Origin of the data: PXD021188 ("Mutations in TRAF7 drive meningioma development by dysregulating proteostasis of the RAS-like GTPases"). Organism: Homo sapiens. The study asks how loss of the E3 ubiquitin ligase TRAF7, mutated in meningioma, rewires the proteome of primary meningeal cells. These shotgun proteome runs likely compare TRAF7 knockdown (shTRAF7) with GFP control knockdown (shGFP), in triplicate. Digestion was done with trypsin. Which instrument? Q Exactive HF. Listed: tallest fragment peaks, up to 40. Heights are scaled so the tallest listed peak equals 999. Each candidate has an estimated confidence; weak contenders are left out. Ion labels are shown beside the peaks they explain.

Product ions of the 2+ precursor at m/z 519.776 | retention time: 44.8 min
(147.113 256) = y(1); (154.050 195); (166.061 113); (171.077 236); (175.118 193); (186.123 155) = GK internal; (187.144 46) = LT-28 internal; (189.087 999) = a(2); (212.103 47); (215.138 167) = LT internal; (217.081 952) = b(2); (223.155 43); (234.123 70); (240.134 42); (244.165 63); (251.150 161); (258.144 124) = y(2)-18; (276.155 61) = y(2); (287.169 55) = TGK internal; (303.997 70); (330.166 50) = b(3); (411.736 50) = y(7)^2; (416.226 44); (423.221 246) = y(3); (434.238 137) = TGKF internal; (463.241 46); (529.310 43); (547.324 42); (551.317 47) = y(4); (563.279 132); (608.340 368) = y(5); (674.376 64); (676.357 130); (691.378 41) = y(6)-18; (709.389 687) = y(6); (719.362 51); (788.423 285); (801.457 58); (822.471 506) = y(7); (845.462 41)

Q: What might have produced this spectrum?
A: SELTGKFEK
P(correct): 0.99

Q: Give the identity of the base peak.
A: Ion a(2) is the peak at m/z 189.087: the first 2 residues (SE), charge 1+, minus CO.

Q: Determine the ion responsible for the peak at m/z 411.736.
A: Peak at m/z 411.736, assigned y(7)^2: the last 7 residues (LTGKFEK), charge 2+.

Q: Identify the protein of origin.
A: Annexin A5 (ANXA5, P08758), residues 71 to 79.